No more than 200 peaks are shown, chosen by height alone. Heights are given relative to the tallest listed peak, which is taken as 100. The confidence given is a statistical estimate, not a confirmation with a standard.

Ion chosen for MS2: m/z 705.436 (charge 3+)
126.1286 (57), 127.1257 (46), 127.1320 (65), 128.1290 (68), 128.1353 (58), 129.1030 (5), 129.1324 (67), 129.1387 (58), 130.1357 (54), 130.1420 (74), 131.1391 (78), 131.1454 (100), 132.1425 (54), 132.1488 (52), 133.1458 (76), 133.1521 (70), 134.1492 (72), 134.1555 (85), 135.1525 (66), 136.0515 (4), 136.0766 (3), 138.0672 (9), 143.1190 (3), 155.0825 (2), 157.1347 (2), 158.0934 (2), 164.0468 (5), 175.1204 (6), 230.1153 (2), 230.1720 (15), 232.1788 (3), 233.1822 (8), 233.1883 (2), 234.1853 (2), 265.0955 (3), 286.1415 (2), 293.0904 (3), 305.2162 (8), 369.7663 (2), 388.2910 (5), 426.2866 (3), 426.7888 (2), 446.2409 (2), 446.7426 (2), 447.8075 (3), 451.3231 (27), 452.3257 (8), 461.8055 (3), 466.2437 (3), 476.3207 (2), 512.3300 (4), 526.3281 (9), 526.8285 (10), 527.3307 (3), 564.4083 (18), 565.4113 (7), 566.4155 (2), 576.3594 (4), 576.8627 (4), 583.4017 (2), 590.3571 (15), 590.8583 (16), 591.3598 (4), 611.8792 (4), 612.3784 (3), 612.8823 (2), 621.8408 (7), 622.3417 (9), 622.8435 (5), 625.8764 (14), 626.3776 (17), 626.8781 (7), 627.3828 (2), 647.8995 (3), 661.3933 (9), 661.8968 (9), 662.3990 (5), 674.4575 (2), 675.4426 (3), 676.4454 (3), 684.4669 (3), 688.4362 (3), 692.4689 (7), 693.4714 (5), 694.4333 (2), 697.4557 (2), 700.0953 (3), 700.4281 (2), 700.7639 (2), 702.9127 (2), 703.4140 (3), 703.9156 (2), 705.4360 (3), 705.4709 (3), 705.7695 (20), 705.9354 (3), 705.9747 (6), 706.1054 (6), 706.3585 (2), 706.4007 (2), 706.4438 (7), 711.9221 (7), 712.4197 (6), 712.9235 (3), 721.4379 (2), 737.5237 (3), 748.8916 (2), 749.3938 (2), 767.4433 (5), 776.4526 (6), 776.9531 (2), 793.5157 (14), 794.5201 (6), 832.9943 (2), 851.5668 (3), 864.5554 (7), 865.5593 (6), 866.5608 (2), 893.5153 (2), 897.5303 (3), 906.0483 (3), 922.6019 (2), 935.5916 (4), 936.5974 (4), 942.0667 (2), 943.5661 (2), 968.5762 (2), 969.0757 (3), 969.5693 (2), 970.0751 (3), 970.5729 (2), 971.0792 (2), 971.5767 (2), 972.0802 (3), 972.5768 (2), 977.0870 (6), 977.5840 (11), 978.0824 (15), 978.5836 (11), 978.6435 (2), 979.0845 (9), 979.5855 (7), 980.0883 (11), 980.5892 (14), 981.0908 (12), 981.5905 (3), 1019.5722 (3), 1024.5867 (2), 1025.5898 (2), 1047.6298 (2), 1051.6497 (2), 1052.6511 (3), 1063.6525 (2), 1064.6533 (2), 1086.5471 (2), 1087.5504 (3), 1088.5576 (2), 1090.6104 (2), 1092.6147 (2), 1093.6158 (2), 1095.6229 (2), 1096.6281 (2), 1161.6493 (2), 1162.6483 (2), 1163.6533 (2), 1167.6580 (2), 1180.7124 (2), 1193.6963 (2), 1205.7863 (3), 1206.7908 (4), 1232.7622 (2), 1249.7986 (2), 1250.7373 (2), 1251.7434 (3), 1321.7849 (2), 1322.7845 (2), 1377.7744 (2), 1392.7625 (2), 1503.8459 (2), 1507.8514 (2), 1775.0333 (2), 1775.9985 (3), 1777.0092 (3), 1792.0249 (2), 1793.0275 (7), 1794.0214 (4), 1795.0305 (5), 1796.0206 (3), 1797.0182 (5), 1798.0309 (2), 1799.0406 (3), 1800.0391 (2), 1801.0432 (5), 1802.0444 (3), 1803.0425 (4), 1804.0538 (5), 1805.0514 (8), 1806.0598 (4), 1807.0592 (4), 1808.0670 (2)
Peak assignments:
mz,ion
451.3231,y1
564.4083,y2
692.4689,y3
793.5157,y4
864.5554,y5
935.5916,y6
1063.6525,y7
1377.7744,y10
737.5237,b1
851.5668,b2
426.2866,b2++
922.6019,b3
461.8055,b3++
1051.6497,b4
526.3281,b4++
590.3571,b5++
1250.7373,b6
625.8764,b6++
1321.7849,b7
661.3933,b7++
711.9221,b8++
674.4575,y3-H2O
675.4426,y3-NH3
702.9127,b8-H2O++
767.4433,b9-NH3++
705.4360,precursor+++
305.2162,whole tag
126.1286,reporter ion
127.1257,reporter ion
127.1320,reporter ion
128.1290,reporter ion
128.1353,reporter ion
129.1324,reporter ion
129.1387,reporter ion
130.1357,reporter ion
130.1420,reporter ion
131.1391,reporter ion
131.1454,reporter ion
132.1425,reporter ion
132.1488,reporter ion
133.1458,reporter ion
133.1521,reporter ion
134.1492,reporter ion
134.1555,reporter ion
135.1525,reporter ion
426.7888,b2++ isotope
452.3257,y1 isotope
526.8285,b4++ isotope
527.3307,b4++ 2nd isotope
565.4113,y2 isotope
566.4155,y2 2nd isotope
590.8583,b5++ isotope
591.3598,b5++ 2nd isotope
626.3776,b6++ isotope
626.8781,b6++ 2nd isotope
627.3828,b6++ 3rd isotope
661.8968,b7++ isotope
662.3990,b7++ 2nd isotope
676.4454,y3-NH3 isotope
693.4714,y3 isotope
703.4140,b8-H2O++ isotope
703.9156,b8-H2O++ 2nd isotope
712.4197,b8++ isotope
712.9235,b8++ 2nd isotope
794.5201,y4 isotope
865.5593,y5 isotope
866.5608,y5 2nd isotope
936.5974,y6 isotope
1064.6533,y7 isotope
1322.7845,b7 isotope
Candidates, best first:
1. (tmtpro)-K(tmtpro)NAEQAATQLK(tmtpro) (near certain)
Mods: a TMTpro tag on the N-terminus, a TMTpro tag on K1 and a TMTpro tag on K11
Formula: C74[13C]21H163N19[15N]6O27
Calculated monoisotopic mass: 2113.2677 Da
Explained intensity: 76%
Backbone bonds with an ion: 10 of 10
Organism: Mus musculus
Measured neutral mass: 2113.286 Da

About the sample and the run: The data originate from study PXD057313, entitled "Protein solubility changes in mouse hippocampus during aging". Source species: Mus musculus. The sample: run type: fraction series; material: hippocampus; fraction: 9. Proteins were digested with trypsin. Fragment spectra were generated by HCD and measured on Orbitrap Exploris 480.